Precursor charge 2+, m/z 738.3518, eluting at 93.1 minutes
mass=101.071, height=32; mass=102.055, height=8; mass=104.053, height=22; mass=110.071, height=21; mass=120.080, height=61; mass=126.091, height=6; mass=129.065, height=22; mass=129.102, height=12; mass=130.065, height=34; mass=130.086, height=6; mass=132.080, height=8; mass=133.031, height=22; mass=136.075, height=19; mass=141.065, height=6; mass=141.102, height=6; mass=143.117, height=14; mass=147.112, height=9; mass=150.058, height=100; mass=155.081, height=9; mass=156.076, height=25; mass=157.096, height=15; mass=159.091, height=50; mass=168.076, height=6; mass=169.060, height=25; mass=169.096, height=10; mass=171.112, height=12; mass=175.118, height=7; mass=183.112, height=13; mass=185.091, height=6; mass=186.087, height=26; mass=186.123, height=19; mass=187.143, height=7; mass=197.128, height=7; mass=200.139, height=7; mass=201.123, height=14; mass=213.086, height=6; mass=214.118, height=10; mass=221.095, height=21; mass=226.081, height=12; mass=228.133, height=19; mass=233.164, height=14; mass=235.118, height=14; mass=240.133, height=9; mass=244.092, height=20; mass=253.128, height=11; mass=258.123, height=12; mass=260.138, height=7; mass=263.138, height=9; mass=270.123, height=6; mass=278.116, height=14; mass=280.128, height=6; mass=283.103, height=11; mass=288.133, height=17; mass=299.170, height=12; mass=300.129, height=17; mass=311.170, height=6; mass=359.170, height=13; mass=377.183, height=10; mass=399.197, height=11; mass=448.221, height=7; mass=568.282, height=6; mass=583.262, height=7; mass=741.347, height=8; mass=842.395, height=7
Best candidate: GQNVDQVTWAVGAM [very strong]
Molecular formula: C63H98N18O21S | Calculated mass: 1474.6875 Da | Precursor error: +1.1 ppm | Intensity explained: 42% | Cleavages seen: 10 of 13 | Specificity: one end was not made by the enzyme | Residues whose order the peaks leave open: G1-Q2, D5-V7
Fragment matches: 150.058 [y1], 221.095 [y2], 278.116 [y3], 377.183 [y4], 448.221 [y5], 186.087 [b2], 300.129 [b3], 399.197 [b4], 741.347 [b7], 842.395 [b8], 168.076 [b2-H2O], 169.060 [b2-NH3], 283.103 [b3-NH3], 228.133 [int AVG], 299.170 [int AVGA], 359.170 [int TWA], 101.071 [Q immonium], 104.053 [M immonium], 159.091 [W immonium]

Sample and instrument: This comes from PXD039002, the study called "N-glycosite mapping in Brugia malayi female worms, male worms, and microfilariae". Source species: Brugia malayi. Conditions of this sample: material: microfilariae; time: microfilariae; treatment: PNGase F deglycosylation in 18O water; extract: total tryptic peptides (no enrichment). Proteolysis: trypsin. The instrument in this experiment was Q Exactive; ions were fragmented by HCD.